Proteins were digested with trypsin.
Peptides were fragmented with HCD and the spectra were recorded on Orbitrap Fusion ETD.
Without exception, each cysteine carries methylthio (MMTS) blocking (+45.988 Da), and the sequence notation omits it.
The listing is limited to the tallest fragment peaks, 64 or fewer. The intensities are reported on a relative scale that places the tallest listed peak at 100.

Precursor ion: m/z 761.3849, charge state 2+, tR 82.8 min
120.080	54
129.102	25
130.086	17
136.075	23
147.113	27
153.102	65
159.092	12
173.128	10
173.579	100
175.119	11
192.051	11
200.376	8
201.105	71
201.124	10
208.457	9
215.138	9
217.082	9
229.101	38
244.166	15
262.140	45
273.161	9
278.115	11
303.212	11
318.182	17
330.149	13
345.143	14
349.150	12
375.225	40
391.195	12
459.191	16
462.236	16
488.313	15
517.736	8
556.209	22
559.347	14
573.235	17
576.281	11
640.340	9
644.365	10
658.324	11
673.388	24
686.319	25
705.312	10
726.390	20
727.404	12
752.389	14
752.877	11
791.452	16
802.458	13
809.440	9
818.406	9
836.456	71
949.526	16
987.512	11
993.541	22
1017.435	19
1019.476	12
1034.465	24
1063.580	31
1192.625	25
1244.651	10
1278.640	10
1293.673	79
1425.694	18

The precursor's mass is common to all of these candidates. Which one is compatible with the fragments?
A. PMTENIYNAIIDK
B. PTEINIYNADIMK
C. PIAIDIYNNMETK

PMTENIYNAIIDK, choice A. b and y ions that find a matching peak: 16 for A, 1 for B and 1 for C.

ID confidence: 99%
Peaks accounted for: y1-H2O (129.102), y1-NH3 (130.086), immonium Y (136.075), y1 (147.113), a2 (201.105), b2 (229.101), y2 (262.140), int YN (278.115), b3 (330.149), int TEN (345.143), int YNA (349.150), y3 (375.225), b4 (459.191), int IYNA (462.236), y4 (488.313), b5-NH3 (556.209), y5 (559.347), b5 (573.235), a6 (658.324), y6 (673.388), b6 (686.319), precursor-NH3++ (752.877), y7 (836.456), b9-NH3 (1017.435), b9 (1034.465), y9 (1063.580), y10 (1192.625), y11 (1293.673)